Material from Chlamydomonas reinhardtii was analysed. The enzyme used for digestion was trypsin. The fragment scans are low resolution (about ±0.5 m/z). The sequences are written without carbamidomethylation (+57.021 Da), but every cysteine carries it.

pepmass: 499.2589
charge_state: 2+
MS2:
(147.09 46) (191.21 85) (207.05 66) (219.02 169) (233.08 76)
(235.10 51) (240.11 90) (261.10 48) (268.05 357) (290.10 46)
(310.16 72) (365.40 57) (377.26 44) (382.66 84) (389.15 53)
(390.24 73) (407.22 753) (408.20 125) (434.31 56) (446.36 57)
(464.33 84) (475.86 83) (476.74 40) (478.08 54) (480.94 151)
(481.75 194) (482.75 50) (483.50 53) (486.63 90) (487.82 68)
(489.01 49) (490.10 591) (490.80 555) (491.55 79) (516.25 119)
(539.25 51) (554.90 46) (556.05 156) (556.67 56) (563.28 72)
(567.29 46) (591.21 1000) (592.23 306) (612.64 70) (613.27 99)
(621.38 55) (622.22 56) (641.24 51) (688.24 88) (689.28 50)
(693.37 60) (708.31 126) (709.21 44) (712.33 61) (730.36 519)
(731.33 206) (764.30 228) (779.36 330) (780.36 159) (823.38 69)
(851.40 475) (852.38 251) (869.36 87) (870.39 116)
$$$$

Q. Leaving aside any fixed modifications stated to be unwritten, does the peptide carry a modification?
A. Affirmative: cyclisation to pyroglutamate on the N-terminus.

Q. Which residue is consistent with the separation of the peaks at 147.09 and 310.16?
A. Gap: 163.07 | Match: tyrosine (Y) | Residue mass: 163.06

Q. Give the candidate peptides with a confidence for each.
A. [Gln->pyro-Glu]-QRPPEPYK (0.98)

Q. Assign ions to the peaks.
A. {"b5": 591.21, "y3": 407.22, "prec-H2O^2+": 490.10, "y6": 730.36, "b7": 851.40, "b2": 268.05, "b5 iso1": 592.23, "b7 iso1": 852.38, "y6 iso1": 731.33, "y3 iso1": 408.20, "a2": 240.11, "b6": 688.24, "y7-NH3": 869.36, "y3-NH3": 390.24, "y2": 310.16, "a5": 563.28, "a7": 823.38, "y6-H2O": 712.33, "y3-H2O": 389.15, "b6 iso1": 689.28, "y1": 147.09}

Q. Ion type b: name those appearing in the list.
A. b2, b5, b6 and b7.

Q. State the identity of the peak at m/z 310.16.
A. The peak at m/z 310.16 belongs to y2, i.e. the last 2 residues (YK), charge 1+.

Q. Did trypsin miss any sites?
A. Zero.

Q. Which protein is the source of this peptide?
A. Large ribosomal subunit protein uL6 alpha-beta domain-containing protein (CHLRE_09g415950v5, A8J503), residues 176 to 183.